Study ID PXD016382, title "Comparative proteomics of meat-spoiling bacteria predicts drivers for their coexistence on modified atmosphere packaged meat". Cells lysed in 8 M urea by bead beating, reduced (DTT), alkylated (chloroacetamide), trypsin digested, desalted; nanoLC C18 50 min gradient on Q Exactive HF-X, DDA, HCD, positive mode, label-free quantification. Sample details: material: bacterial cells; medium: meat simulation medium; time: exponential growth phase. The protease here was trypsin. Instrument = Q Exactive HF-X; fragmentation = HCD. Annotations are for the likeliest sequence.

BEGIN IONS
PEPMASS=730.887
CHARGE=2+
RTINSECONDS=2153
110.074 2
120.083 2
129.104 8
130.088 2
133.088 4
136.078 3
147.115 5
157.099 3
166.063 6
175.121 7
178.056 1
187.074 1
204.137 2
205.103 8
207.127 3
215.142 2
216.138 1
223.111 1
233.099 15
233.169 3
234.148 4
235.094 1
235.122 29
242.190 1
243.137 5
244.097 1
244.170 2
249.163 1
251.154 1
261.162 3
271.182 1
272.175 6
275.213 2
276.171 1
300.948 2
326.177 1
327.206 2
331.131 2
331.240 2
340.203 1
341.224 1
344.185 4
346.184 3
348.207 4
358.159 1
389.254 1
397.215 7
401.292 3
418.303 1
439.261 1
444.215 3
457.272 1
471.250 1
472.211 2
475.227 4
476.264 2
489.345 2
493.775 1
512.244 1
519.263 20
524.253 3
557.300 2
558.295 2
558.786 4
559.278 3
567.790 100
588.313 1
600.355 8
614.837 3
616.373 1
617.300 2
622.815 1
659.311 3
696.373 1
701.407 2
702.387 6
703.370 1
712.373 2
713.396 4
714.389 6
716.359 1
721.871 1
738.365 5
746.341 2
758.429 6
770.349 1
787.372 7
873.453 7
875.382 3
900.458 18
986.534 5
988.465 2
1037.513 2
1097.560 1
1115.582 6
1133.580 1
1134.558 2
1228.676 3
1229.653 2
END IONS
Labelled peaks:
y1 +K: 147.115
y2 +G: 204.137
y3 +K(cam): 389.254
y5 +PN: 600.355
y6 +T: 701.407
y7 +G: 758.429
y8 +D: 873.453
y9 +L: 986.534
y9 2+: 493.775
y10 +E: 1115.582
y10 2+: 558.295
y11 +I: 1228.676
y11 2+: 614.837
b2 +TM: 233.099
b3 +I: 346.184
b4 +E: 475.227
b5 +L: 588.313
y1-H2O: 129.104
y1-NH3: 130.088
y10-H2O: 1097.560
a2: 205.103
p-H2O 2+: 721.871
Top hit: TMIELDGTPNK(cam)GK (high)
Theoretical neutral mass: 1459.7341 Da
Precursor neutral mass: 1459.759 Da
Order not fixed by the main ion series: T1-M2, P9-N10